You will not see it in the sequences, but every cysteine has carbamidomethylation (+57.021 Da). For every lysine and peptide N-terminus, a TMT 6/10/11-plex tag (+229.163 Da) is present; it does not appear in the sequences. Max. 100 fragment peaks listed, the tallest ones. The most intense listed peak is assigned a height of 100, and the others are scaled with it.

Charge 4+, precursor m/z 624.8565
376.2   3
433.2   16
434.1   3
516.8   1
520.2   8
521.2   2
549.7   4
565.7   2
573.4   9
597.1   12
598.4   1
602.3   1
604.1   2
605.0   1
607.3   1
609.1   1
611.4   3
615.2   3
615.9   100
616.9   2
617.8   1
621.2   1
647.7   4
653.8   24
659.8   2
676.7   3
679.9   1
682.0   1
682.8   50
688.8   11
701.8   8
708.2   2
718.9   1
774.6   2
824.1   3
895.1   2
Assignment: NKGEFTNLQGVAASTSGK
P(correct): 99%
Molecular formula: C100[13C]12H185N26[15N]3O34
Calculated monoisotopic mass: 2495.3952 Da
Precursor mass error: +0.7 ppm
Intensity explained: 13%
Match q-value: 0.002
Observed mass: 2495.397 Da
Residues whose order the peaks leave open: N1-V11, A12-T15
Ion assignments: 376.2: y1; 433.2: y2; 434.1: y2 iso1; 520.2: y3; 521.2: y3 iso1; 615.2: y11-18^2+; 824.1: b11^2+

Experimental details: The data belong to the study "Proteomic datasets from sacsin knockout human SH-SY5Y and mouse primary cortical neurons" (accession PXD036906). The material is from Mus musculus. Digest: trypsin. Peptides were fragmented with CID. Fragment masses are of low resolution, good to about 0.5 m/z.